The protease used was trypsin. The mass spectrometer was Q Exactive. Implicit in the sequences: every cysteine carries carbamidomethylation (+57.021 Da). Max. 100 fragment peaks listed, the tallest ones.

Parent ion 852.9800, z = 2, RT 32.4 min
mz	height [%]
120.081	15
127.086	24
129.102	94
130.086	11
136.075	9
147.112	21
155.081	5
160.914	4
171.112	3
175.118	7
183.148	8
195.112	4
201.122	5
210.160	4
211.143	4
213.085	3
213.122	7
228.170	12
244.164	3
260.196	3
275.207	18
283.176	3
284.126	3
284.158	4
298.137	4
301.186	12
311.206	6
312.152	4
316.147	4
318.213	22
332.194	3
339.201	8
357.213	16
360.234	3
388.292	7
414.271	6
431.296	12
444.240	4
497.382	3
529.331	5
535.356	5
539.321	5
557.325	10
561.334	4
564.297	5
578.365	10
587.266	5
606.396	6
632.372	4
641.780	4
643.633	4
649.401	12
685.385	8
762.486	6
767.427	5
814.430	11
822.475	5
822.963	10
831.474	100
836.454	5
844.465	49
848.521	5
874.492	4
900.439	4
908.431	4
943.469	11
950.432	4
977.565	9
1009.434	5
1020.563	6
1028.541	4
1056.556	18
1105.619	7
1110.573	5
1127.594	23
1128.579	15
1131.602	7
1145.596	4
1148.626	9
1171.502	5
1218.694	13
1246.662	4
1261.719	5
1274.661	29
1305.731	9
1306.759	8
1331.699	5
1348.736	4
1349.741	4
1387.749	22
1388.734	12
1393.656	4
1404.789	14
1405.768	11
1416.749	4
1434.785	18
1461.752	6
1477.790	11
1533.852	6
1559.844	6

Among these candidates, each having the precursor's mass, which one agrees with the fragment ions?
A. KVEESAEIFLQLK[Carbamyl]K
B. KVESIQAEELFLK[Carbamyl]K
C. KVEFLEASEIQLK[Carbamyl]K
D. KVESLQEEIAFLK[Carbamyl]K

Option: D; peptide: KVESLQEEIAFLK[Carbamyl]K. Matches among the b and y ions: 9 for A, 18 for B, 9 for C and 23 for D.

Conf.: fairly confident, 90%
Interpreted peaks:
- 129.10: y1-H2O
- 844.47: p-NH3²⁺
- 1274.66: b11
- 1127.59: b10
- 1387.75: b12
- 318.21: y2
- 147.11: y1
- 1056.56: b9
- 357.21: b3
- 120.08: Imm-F
- 301.19: y2-NH3
- 431.30: y3
- 649.40: y5
- 228.17: b2
- 130.09: y1-NH3
- 943.47: b8
- 1477.79: y12
- 814.43: b7
- 557.33: b5
- 578.37: y4
- 1148.63: y9
- 685.39: b6
- 339.20: b3-H2O
- 1131.60: y9-NH3
- 1559.84: y13-NH3
- 1020.56: y8
- 762.49: y6
- 414.27: y3-NH3
- 1261.72: y10
- 201.12: internal SL
- 529.33: a5
- 564.30: b10²⁺
- 1110.57: b10-NH3
- 539.32: b5-H2O
- 210.16: b2-H2O
- 1349.74: y11 iso1
- 316.15: internal VES
- 632.37: y5-NH3
- 561.33: y4-NH3
- 1246.66: a11
- 874.49: y7-NH3
- 298.14: internal VES-H2O
- 211.14: b2-NH3
- 444.24: b4
- 1348.74: y11
- 332.19: internal IAF